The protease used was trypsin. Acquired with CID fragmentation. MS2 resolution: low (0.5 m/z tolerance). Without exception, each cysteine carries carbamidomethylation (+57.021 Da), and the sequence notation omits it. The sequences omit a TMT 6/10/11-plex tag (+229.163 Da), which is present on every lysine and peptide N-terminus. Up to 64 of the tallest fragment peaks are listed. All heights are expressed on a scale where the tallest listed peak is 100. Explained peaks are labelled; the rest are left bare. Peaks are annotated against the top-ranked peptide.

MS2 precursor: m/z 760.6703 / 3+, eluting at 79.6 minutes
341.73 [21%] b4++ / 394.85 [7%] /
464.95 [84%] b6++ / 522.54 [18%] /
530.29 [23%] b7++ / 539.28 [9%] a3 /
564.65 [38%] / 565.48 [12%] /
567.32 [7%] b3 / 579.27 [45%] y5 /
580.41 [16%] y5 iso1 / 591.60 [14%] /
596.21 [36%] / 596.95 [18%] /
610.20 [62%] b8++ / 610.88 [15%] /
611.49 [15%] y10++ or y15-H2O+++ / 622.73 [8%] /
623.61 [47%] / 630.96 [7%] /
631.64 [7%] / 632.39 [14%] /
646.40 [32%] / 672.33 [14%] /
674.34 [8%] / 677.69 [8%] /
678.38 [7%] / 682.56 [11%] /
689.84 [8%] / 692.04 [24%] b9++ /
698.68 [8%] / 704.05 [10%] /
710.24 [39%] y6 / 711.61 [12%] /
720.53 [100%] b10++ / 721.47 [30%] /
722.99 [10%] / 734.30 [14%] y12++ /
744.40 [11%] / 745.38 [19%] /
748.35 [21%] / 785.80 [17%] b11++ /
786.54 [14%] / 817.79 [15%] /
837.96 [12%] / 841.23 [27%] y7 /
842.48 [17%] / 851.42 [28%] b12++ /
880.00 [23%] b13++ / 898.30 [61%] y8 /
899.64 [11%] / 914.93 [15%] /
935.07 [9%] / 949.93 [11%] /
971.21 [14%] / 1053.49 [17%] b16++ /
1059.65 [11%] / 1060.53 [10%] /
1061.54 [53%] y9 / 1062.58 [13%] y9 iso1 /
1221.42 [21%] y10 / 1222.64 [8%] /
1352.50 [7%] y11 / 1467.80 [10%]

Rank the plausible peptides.
VTHDMDMCYGMMGSLFR
Assignment confidence: confident, 99%
Alternatives: none found

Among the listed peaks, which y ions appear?
y5, y6, y7, y8, y9, y10, y11 and y12.

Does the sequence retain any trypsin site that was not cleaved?
No missed sites.

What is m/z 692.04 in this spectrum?
The peak at m/z 692.04 is assigned to b9++, which represents the first 9 residues (VTHDMDMCY), charge 2+.

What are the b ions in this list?
b3, b4, b6, b7, b8, b9, b10, b11, b12, b13 and b16.